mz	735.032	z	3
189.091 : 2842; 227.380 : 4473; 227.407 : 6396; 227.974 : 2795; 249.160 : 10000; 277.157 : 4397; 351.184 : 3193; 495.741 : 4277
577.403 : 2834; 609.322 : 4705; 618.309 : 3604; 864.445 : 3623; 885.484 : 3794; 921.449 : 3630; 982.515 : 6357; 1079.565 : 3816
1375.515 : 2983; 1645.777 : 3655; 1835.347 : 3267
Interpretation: LYINDKETDEPYLADYIK (60%)
Measured neutral mass: 2202.074 Da
Peak identities:
189.091 : 2842 "unassigned"; 227.380 : 4473 "unassigned"; 227.407 : 6396 "unassigned"; 227.974 : 2795 "unassigned"; 249.160 : 10000 "a2"; 277.157 : 4397 "b2"; 351.184 : 3193 "unassigned"; 495.741 : 4277 "unassigned"
577.403 : 2834 "unassigned"; 609.322 : 4705 "y5"; 618.309 : 3604 "unassigned"; 864.445 : 3623 "unassigned"; 885.484 : 3794 "y7"; 921.449 : 3630 "unassigned"; 982.515 : 6357 "y8"; 1079.565 : 3816 "unassigned"
1375.515 : 2983 "unassigned"; 1645.777 : 3655 "unassigned"; 1835.347 : 3267 "unassigned"

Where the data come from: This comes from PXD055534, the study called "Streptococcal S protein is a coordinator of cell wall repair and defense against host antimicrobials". Material from Streptococcus pneumoniae D39 was analysed. Cells grown in C+Y to OD600 0.2, detergent lysis and sonication, GFP-Trap pull-down; on-bead miST digestion (deoxycholate, chloroacetamide, Trypsin/LysC), SCX desalting; LC-MS/MS on Orbitrap Exploris 480. The sample: strain: D39; material: cell lysate; medium: C+Y medium; time: exponential phase (OD600 0.2); extract: GFP-Trap pull-down. Digest: trypsin. Instrument used: Orbitrap Exploris 480.